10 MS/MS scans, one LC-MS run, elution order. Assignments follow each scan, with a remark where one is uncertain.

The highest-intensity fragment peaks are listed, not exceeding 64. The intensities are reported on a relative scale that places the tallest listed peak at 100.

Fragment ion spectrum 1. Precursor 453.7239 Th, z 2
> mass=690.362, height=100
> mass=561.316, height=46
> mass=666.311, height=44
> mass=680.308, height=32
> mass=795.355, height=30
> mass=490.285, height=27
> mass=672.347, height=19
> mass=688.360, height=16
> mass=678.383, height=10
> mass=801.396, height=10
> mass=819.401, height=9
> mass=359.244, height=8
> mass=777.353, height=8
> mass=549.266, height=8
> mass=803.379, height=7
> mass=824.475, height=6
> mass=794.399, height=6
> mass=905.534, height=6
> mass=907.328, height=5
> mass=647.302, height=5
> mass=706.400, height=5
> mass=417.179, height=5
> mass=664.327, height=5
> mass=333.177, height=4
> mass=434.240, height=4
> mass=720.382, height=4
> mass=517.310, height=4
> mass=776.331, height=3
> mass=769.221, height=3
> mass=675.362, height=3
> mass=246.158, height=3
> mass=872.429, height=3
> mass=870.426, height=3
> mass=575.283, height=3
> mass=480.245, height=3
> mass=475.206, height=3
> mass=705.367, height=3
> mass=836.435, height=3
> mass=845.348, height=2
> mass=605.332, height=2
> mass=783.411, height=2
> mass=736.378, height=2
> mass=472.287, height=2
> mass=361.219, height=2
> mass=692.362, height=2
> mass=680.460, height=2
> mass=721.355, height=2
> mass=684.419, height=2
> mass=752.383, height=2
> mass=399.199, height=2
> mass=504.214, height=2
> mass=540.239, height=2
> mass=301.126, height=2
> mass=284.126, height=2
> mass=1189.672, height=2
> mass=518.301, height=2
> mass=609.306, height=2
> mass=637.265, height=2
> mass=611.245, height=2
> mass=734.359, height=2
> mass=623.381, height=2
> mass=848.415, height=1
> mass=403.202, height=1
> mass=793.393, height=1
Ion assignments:
* 246.158 = y2+ +AR
* 359.244 = y3+ +I
* 490.285 = y4+ +M
* 561.316 = y5+ +A
* 690.362 = y6+ +E
* 819.401 = y7+ +E
* 672.347 = y6-H2O+
* 801.396 = y7-H2O+
Proposed sequence: SEEAMIAR (prob. 98%)
PTMs: none
Calculated monoisotopic mass: 905.4277 Da
Measured neutral mass: 905.433 Da
Order not fixed by the main ion series: A7-R8

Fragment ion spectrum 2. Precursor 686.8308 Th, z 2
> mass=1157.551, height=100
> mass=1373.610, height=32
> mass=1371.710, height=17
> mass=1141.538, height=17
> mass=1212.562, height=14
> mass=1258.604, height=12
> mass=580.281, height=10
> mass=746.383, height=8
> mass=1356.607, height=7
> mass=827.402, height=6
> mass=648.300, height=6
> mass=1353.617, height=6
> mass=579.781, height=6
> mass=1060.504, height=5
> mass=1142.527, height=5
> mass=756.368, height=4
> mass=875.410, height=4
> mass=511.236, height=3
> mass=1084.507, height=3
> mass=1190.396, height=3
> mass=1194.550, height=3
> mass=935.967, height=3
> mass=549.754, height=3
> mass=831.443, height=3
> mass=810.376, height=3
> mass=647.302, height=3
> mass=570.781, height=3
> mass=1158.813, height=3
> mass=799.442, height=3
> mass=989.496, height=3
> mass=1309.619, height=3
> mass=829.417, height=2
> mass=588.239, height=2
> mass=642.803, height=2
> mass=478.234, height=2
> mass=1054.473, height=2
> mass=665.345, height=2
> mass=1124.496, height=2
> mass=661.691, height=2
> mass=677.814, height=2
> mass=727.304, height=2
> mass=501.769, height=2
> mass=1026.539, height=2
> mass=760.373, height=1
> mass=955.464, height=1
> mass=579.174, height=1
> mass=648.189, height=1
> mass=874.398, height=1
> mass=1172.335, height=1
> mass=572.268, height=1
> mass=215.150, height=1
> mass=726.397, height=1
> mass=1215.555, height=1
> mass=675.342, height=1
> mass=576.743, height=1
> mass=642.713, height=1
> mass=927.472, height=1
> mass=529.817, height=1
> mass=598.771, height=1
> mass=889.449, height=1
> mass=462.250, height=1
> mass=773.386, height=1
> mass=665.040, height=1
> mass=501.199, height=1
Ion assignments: no ion series assigned
Proposed sequence: none found
Measured neutral mass: 1371.647 Da

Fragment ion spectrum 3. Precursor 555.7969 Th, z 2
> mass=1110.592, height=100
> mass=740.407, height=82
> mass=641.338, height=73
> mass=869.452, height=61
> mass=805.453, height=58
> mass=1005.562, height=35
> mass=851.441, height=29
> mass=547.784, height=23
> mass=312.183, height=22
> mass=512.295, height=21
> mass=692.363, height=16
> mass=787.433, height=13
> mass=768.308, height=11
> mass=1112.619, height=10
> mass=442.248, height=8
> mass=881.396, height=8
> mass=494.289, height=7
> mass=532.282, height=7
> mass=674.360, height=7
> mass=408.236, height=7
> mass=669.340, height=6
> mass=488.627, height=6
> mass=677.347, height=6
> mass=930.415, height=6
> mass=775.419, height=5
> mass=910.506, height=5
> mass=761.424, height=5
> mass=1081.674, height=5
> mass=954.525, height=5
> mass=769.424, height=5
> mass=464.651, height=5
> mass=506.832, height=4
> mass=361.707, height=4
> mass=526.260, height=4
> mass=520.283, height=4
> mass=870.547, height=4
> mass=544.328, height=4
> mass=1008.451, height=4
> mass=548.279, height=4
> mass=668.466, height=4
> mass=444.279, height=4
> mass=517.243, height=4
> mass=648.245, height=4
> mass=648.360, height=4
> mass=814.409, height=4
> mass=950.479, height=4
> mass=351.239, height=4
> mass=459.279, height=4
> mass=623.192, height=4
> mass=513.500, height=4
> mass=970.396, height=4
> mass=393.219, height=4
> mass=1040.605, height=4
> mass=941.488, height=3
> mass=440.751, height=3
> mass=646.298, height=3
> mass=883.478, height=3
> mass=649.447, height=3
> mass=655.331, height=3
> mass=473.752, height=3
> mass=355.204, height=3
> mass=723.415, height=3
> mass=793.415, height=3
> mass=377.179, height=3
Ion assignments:
* 312.183 = y2+ +HR
* 512.295 = y4+ +TV
* 641.338 = y5+ +E
* 740.407 = y6+ +V
* 869.452 = y7+ +E
* 520.283 = y9++ +GL
* 494.289 = y4-H2O+
* 361.707 = y6-H2O++
* 851.441 = y7-H2O+
* 1110.592 = prec+
Proposed sequence: AGLEVETVHR (prob. 90%)
PTMs: none
Calculated monoisotopic mass: 1109.5829 Da
Measured neutral mass: 1109.579 Da
Order not fixed by the main ion series: G2-L3, T7-V8, H9-R10

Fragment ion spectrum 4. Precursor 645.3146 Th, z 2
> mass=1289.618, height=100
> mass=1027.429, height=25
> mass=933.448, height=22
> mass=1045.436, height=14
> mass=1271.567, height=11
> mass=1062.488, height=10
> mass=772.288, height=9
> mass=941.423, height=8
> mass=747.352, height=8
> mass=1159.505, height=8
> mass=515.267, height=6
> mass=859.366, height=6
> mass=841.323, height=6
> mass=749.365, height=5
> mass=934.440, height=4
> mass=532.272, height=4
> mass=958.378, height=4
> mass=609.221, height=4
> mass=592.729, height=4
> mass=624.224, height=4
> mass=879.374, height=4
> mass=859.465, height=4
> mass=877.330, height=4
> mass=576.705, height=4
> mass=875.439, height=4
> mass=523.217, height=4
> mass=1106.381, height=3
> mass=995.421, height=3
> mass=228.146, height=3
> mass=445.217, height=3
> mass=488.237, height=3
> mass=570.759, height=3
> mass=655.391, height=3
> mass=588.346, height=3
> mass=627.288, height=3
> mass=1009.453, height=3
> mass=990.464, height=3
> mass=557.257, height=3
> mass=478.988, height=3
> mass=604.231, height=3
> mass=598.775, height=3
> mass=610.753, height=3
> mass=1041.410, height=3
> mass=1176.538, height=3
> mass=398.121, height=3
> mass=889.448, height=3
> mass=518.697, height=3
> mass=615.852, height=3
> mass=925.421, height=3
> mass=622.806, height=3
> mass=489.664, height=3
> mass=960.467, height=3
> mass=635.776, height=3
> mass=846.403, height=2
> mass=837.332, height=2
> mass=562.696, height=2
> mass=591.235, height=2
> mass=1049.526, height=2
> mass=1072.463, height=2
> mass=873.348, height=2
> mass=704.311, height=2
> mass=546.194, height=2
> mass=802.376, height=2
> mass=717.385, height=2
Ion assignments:
* 532.272 = y6+
* 747.352 = y8+ +NT
* 933.448 = y9+ +W
* 1062.488 = y10+ +E
* 1176.538 = y11+ +N
* 1159.505 = y11-NH3+
* 1289.618 = prec+
Proposed sequence: INEWNTAAGADK (prob. 85%)
PTMs: none
Calculated monoisotopic mass: 1288.6048 Da
Measured neutral mass: 1288.615 Da
Order not fixed by the main ion series: N5-T6, A7-K12

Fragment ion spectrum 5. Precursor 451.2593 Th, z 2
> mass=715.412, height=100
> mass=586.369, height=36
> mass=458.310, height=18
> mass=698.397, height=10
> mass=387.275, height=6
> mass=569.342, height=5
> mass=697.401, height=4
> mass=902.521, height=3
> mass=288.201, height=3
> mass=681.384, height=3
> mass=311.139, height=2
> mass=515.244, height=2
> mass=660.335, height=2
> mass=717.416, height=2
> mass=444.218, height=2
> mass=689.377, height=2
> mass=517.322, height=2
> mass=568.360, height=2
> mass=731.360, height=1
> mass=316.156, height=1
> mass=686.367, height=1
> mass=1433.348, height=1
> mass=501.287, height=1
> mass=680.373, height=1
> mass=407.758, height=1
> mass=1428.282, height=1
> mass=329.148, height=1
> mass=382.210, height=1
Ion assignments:
* 288.201 = y2+ +LR
* 387.275 = y3+ +V
* 458.310 = y4+ +A
* 586.369 = y5+ +Q
* 715.412 = y6+ +E
* 316.156 = b3+ +SVE
* 515.244 = b5+ +QA
* 569.342 = y5-NH3+
* 697.401 = y6-H2O+
* 698.397 = y6-NH3+
* 329.148 = internal-EQA
Proposed sequence: SVEQAVLR (prob. 98%)
PTMs: none
Calculated monoisotopic mass: 900.5029 Da
Measured neutral mass: 900.504 Da
Order not fixed by the main ion series: S1-V2, L7-R8

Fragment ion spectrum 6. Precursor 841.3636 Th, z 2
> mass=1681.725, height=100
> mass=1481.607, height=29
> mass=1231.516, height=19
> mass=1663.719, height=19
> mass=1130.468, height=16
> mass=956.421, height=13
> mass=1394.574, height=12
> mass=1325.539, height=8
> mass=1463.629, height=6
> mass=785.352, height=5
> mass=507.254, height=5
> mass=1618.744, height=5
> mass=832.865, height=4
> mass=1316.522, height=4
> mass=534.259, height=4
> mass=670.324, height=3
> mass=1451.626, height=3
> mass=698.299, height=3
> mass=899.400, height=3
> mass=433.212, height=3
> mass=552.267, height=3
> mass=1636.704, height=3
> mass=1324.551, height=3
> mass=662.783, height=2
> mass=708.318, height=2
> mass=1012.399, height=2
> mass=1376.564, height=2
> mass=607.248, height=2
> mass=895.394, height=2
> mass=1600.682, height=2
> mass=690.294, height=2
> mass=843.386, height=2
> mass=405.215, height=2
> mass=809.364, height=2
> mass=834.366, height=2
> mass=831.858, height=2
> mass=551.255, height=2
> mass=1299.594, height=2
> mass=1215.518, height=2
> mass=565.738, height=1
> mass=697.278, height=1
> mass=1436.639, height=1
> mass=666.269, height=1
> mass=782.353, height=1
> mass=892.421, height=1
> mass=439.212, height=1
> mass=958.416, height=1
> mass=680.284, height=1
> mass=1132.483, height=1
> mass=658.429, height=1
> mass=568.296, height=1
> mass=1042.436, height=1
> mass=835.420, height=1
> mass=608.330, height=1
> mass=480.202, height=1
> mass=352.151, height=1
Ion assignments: no ion series assigned
Proposed sequence: unknown
Measured neutral mass: 1680.713 Da

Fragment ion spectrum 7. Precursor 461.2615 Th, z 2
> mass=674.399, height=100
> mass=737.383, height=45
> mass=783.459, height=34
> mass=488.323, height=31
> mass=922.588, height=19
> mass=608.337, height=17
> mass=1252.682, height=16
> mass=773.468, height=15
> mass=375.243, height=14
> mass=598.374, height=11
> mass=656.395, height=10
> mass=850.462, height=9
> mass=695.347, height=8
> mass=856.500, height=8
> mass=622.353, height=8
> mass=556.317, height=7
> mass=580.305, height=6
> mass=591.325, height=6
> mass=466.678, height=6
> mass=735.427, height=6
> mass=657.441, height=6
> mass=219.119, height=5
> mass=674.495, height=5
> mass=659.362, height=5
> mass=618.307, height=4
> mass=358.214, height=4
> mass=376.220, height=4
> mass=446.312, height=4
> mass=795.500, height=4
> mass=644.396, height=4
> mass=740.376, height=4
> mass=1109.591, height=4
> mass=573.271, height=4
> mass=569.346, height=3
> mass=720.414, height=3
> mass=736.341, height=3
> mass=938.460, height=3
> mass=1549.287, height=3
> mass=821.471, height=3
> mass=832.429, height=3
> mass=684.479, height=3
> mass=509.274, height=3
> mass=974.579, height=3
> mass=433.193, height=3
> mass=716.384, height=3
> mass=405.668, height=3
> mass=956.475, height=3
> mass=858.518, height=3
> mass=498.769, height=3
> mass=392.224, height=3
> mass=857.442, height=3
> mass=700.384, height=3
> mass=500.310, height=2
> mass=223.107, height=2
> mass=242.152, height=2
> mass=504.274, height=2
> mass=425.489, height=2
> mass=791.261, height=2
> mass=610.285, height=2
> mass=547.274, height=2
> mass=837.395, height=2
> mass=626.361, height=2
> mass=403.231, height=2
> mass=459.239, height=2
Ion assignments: no ion series assigned
Proposed sequence: no confident match
Measured neutral mass: 920.508 Da

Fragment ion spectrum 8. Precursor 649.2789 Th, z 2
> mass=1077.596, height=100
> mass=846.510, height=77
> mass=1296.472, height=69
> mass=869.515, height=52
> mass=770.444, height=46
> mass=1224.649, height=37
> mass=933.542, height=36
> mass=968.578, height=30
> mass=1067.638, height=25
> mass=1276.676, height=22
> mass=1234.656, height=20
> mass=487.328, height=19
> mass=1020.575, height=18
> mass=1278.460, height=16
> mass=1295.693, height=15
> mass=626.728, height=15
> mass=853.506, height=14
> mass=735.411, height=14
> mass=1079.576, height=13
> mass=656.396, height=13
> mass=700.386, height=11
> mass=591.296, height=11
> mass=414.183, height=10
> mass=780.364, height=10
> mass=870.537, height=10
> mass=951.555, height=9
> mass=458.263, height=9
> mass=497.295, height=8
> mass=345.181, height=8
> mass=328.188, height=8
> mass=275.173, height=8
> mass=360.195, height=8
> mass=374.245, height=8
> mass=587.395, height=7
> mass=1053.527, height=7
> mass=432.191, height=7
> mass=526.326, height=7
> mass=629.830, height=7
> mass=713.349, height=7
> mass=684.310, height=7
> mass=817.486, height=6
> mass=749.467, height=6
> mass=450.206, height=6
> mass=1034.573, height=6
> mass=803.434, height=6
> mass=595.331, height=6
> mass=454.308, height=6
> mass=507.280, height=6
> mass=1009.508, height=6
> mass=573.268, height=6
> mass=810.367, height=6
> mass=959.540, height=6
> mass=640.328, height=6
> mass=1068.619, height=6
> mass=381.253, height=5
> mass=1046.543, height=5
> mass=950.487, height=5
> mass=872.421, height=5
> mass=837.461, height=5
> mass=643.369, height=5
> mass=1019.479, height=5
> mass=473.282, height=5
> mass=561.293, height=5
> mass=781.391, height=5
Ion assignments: no ion series assigned
Proposed sequence: unidentified
Measured neutral mass: 1296.543 Da

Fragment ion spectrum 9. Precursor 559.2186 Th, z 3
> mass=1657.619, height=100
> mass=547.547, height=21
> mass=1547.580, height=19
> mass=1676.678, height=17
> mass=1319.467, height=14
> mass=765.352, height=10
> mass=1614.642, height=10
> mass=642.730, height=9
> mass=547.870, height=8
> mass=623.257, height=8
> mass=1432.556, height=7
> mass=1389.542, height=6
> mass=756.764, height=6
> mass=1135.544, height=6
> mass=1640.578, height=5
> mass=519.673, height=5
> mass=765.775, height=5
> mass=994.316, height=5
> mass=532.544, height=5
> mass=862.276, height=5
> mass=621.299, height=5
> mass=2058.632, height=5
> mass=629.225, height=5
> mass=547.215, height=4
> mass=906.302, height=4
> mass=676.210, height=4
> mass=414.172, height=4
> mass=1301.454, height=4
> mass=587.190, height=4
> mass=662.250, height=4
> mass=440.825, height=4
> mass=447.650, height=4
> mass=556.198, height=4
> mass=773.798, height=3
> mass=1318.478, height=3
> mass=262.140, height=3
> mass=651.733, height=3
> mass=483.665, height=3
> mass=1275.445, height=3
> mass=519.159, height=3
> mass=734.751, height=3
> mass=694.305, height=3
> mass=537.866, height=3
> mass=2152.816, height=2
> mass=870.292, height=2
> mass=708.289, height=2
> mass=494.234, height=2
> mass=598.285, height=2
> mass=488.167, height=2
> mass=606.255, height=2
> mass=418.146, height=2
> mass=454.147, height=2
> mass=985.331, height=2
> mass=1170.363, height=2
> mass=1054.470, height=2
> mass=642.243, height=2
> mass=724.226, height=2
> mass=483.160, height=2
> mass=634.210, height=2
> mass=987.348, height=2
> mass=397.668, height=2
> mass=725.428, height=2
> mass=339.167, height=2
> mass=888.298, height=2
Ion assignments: no ion series assigned
Proposed sequence: no reliable match
Measured neutral mass: 1674.634 Da

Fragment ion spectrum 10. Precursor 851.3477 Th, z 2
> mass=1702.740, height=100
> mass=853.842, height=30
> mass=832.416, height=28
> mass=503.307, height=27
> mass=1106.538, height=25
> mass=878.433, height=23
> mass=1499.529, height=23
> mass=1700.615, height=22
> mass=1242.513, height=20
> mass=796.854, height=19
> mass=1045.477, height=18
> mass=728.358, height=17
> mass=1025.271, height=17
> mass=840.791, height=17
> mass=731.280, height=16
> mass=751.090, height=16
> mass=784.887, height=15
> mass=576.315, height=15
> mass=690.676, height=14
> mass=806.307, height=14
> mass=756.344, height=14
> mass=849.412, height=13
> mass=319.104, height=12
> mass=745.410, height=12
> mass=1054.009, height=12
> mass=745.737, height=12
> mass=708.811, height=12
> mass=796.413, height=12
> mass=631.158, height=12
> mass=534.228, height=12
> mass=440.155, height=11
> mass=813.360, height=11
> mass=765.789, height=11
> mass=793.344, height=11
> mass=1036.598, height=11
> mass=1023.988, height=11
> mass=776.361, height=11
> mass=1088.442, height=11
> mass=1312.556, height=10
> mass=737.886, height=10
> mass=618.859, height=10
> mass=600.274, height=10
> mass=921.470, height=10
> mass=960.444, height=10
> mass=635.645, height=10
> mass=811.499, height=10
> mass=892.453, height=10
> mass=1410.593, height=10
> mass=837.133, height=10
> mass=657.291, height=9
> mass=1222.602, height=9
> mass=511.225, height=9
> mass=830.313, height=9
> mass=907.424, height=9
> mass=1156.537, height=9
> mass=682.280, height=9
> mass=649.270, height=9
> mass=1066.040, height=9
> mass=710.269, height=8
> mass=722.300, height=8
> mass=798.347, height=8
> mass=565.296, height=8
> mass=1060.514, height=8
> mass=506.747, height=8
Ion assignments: no ion series assigned
Proposed sequence: unidentified
Measured neutral mass: 1700.681 Da

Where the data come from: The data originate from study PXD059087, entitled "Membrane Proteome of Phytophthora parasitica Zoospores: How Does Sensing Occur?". The sample comes from Phytophthora nicotianae. Flagella and cell bodies separated, membrane proteins enriched (Mem-PER kit), SDS-PAGE gel bands trypsin-digested, C18 desalted; nanoElute C18 Aurora column, timsTOF Pro, positive DDA-PASEF, PEAKS label-free quantification. Recorded for this sample: material: zoospore flagella membrane fraction; time: zoospore stage; medium: V8 liquid medium, then 2% water agar for 7 days, zoospores released in water; extract: membrane-enriched (Mem-PER), SDS-PAGE gel band in-gel tryptic digest. The proteins were cleaved with trypsin. Spectrometer: timsTOF Pro.